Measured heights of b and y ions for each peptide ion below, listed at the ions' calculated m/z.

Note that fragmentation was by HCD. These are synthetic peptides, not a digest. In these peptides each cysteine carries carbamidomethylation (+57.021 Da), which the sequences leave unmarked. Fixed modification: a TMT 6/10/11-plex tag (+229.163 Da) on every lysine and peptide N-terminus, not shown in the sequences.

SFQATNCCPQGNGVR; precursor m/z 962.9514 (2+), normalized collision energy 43
175.1190,"61" y1
274.1874,"7" y2
317.2022,"100" b1
331.2088,"14" y3
445.2518,"6" y4
464.2707,"53" b2
502.2732,"20" y5
592.3292,"68" b3
630.3318,"2" y6
663.3663,"30" b4
727.3846,"27" y7
764.4140,"14" b5
878.4570,"12" b6
887.4152,"9" y8
1038.4875,"6" b7
1047.4458,"6" y9
1161.4888,"5" y10
1198.5182,"2" b8
1262.5365,"4" y11
1333.5736,"4" y12
1461.6322,"2" y13

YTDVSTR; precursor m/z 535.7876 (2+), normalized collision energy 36
175.1190,"36" y1
363.1987,"3" y3
393.2336,"11" b1
462.2671,"78" y4
494.2812,"4" b2
609.3082,"100" b3
678.3417,"15" y6
708.3766,"24" b4
795.4086,"20" b5
896.4563,"4" b6

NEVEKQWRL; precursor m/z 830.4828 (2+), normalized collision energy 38
288.2030,"19" y2
344.2131,"68" b1
473.2557,"100" b2
474.2823,"26" y3
480.3030,"26" y5++
529.8160,"16" b5++
572.3242,"47" b3
593.8452,"45" b6++
594.3585,"36" y7++
602.3409,"20" y4
686.8849,"43" b7++
701.3668,"72" b4
764.9354,"59" b8++
959.5988,"67" y5
1058.6246,"14" b5
1088.6414,"25" y6
1186.6832,"17" b6
1187.7098,"52" y7
1316.7524,"23" y8

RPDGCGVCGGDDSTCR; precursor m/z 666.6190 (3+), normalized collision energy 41
175.1190,"42" y1
193.6393,"7" b1++
299.6791,"100" b3++
328.1899,"6" b4++
335.1496,"12" y2
386.2713,"15" b1
408.2052,"18" b5++
436.1973,"10" y3
436.7159,"44" b6++
486.2502,"18" b7++
523.2293,"90" y4
566.2654,"11" b8++
594.7762,"5" b9++
598.3510,"24" b3
623.2869,"6" b10++
638.2562,"41" y5
655.3725,"5" b4
680.8004,"24" b11++
738.3139,"33" b12++
753.2832,"7" y6
781.8299,"3" b13++
810.3047,"16" y7
867.3261,"42" y8
872.4246,"23" b6
971.4930,"6" b7
1027.3568,"42" y9
1126.4252,"4" y10
1183.4467,"5" y11
1343.4773,"2" y12
1400.4988,"12" y13
1475.6205,"2" b12